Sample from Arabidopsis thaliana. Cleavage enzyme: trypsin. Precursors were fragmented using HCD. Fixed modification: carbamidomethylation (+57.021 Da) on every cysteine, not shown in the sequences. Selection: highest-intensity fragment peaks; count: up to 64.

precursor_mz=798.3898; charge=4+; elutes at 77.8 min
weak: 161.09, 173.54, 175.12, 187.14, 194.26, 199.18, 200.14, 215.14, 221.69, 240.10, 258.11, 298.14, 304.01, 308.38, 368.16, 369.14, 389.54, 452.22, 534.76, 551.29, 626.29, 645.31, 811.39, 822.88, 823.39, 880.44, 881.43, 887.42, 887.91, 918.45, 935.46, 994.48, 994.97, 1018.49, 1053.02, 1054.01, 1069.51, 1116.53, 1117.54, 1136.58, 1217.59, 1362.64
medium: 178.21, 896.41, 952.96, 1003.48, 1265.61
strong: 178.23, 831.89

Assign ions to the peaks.
- y_1 +R, 175.12
- y_4 +GGY, 452.22
- y_5 +V, 551.29
- y_8 +ACV, 881.43
- y_9 +H, 1018.49
- y_11^2 +RD, 645.31
- y_14^2 +PFE, 831.89
- y_15^2 +E, 896.41
- y_16^2 +L, 952.96
- y_17^2 +T, 1003.48
- y_18^2 +V, 1053.02
- y_22^2, 1265.61
- b_2 +QE, 258.11
- y_14-17^2, 823.39
- y_15-17^2, 887.91
- y_17-18^2, 994.48
- y_17-17^2, 994.97
- b_2-18, 240.10
- b_3-18, 368.16
- b_3-17, 369.14
- b_9-18^2, 534.76
- TL-28 internal, 187.14
- TL internal, 215.14
- PAE internal, 298.14

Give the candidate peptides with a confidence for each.
QEQFKPAEQVTLEPFERDHACVVGGYR
Match confidence: 99%

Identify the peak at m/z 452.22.
The annotation at m/z 452.22 is y_4, which stands for the last 4 residues (GGYR), charge 1+.

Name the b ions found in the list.
b2.